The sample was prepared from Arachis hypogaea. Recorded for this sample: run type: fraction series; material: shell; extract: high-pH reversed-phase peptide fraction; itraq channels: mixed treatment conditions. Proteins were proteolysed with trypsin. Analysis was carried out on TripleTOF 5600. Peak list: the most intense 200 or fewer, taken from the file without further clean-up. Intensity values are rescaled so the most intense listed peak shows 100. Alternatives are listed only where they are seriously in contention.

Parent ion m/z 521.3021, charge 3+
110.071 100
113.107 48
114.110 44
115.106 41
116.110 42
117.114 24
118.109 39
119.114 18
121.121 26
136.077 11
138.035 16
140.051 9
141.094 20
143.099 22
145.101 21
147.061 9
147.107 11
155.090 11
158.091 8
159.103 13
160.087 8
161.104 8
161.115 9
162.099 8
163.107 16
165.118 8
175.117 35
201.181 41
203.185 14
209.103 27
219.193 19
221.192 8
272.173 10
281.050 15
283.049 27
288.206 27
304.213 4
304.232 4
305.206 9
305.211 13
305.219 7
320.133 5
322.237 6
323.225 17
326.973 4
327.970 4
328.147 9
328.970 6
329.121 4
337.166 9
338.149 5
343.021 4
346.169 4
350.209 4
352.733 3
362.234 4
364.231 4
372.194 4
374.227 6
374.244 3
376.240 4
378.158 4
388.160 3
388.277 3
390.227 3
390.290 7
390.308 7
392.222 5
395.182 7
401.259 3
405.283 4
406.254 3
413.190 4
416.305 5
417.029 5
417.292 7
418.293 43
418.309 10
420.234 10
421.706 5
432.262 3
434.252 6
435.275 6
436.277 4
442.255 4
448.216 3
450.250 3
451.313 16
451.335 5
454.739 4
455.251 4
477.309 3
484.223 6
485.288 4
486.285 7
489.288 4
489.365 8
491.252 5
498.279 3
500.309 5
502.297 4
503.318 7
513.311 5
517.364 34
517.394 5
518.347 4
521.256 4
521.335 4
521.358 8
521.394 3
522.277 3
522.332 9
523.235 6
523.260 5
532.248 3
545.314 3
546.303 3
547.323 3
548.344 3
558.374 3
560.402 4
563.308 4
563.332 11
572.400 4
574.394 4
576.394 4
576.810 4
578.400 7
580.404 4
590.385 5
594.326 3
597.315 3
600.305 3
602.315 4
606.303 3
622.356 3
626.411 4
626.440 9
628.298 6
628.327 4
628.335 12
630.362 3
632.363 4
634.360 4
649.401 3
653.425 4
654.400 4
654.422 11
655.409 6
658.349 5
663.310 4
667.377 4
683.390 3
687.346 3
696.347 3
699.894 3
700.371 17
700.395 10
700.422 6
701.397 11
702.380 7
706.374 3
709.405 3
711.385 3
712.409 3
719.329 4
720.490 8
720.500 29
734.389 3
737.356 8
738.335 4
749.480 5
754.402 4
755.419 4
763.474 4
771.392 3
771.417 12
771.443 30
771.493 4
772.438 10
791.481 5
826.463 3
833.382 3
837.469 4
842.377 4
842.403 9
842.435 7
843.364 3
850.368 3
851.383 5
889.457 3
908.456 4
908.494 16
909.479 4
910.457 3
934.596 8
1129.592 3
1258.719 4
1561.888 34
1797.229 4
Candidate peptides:
- [iTRAQ8plex]-LVHHAHQFIR | 99%
Modified residues: an iTRAQ 8-plex tag on the N-terminus; Chemical formula: C65[13C]7H112N23[15N]O15; Share of listed intensity explained: 36%; Backbone bonds with an ion: 9 of 9; Neutral mass: 1560.884 Da; Residues the ladder does not order: none
Matched peaks: 110.07 = imm. H; 113.11 = tag reporter; 114.11 = tag reporter; 115.11 = tag reporter; 116.11 = tag reporter; 117.11 = tag reporter; 118.11 = tag reporter; 119.11 = tag reporter; 121.12 = tag reporter; 158.09 = y1-17; 175.12 = y1; 288.21 = y2; 305.21 = cleaved tag; 390.31 = a1; 413.19 = int(HQF); 418.29 = b1; 435.28 = y3; 436.28 = y3 13C; 454.74 = y7^2; 489.37 = a2; 517.36 = b2; 546.30 = y4-17; 563.33 = y4; 626.44 = a3; 654.42 = b3; 700.40 = y5; 754.40 = y6-17; 771.42 = y6; 791.48 = b4; 908.49 = y7